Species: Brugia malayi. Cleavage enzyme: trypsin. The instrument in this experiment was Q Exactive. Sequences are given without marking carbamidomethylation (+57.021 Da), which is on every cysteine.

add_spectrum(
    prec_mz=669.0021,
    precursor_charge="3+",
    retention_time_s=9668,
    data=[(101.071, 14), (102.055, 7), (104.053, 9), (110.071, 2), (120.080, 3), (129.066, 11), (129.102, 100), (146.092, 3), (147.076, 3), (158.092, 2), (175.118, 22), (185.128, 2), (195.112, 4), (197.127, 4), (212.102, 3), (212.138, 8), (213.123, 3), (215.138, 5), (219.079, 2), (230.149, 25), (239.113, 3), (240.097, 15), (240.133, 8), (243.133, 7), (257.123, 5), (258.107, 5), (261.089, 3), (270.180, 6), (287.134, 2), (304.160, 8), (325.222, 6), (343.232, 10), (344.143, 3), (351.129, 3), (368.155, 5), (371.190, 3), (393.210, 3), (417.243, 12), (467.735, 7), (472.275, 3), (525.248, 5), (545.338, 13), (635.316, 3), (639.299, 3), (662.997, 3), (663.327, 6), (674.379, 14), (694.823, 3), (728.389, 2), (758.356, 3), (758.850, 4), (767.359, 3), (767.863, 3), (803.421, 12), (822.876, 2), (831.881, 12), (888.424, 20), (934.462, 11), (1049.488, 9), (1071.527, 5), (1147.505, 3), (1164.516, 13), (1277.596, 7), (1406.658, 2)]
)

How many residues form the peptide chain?
16 residues in total.

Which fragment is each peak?
175.12 y1, 304.16 y2, 417.24 y3, 545.34 y4, 674.38 y5, 803.42 y6, 934.46 y7, 467.74 y7++, 1049.49 y8, 525.25 y8++, 1164.52 y9, 1277.60 y10, 639.30 y10++, 767.36 y12++, 831.88 y13++, 888.42 y14++, 635.32 y15+++, 230.15 b2, 343.23 b3, 472.28 b4, 728.39 b6, 1071.53 b9, 158.09 y1-NH3, 287.13 y2-NH3, 393.21 y6-H2O++, 694.82 y11-NH3++, 758.36 y12-H2O++, 758.85 y12-NH3++, 822.88 y13-H2O++, 212.14 b2-H2O, 213.12 b2-NH3, 325.22 b3-H2O, 663.00 parent-H2O+++, 663.33 parent-NH3+++, 215.14 int(IE-CO), 240.10 int(EQ-H2O), 243.13 int(IE), 257.12 int(QQ), 258.11 int(EQ), 261.09 int(ME), 344.14 int(LDD), 371.19 int(IEQ), 101.07 immonium Q, 102.06 immonium E, 104.05 immonium M, 767.86 y12++ 13C

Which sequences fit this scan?
TKIEQQLDDMEEKLER
Est. probability: 99%
Other possibilities: nothing close